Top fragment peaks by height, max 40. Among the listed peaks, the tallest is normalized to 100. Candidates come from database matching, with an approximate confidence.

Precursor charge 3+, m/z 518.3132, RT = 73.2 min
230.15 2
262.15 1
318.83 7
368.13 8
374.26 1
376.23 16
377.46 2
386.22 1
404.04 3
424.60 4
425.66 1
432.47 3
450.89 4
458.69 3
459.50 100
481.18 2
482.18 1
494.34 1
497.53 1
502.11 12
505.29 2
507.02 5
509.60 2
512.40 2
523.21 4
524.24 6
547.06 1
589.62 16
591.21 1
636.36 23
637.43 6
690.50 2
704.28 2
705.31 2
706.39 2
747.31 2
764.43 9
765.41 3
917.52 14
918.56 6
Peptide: (+229.16)-AFNQGK(+42.01)IFK(+229.16)
Match confidence: very high
Modified residues: a TMT 6/10/11-plex tag on the N-terminus, acetylation on K6 and a TMT 6/10/11-plex tag on K9 | Molecular formula: C68[13C]8H119N15[15N]2O17 | Error: -0.1 ppm | Share of listed intensity explained: 70% | Backbone bonds with an ion: 5 of 8 | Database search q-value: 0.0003 | Source protein: Elongation factor 1-gamma (EEF1G, P26641) | Protein's organism: Homo sapiens
Marked peaks:
230.15 2 ?
262.15 1 ?
318.83 7 y3²⁺
368.13 8 ?
374.26 1 ?
376.23 16 y1
377.46 2 ?
386.22 1 ?
404.04 3 y4²⁺
424.60 4 ?
425.66 1 ?
432.47 3 y5²⁺
450.89 4 ?
458.69 3 ?
459.50 100 b6²⁺
481.18 2 ?
482.18 1 ?
494.34 1 ?
497.53 1 ?
502.11 12 ?
505.29 2 ?
507.02 5 ?
509.60 2 ?
512.40 2 ?
523.21 4 y2
524.24 6 ?
547.06 1 ?
589.62 16 b8²⁺
591.21 1 ?
636.36 23 y3
637.43 6 y3+i
690.50 2 ?
704.28 2 ?
705.31 2 ?
706.39 2 ?
747.31 2 ?
764.43 9 ?
765.41 3 ?
917.52 14 b6
918.56 6 b6+i

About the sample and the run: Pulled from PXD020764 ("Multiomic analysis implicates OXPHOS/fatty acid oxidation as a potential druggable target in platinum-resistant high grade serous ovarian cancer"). The analysed material came from Homo sapiens. Recorded for this sample: material: cells; health: high grade serous ovarian cancer; extract: acetyl-lysine peptide enrichment (acetylome); multiplexed conditions: cell line pairs (platinum-sensitive and resistant), carboplatin 8 h, 24 h or vehicle, plus bridge channel. Peptides were generated by digestion with trypsin. Fragment spectra were generated by CID and measured on Orbitrap Fusion. Expect fragment mass errors of up to 0.5 m/z.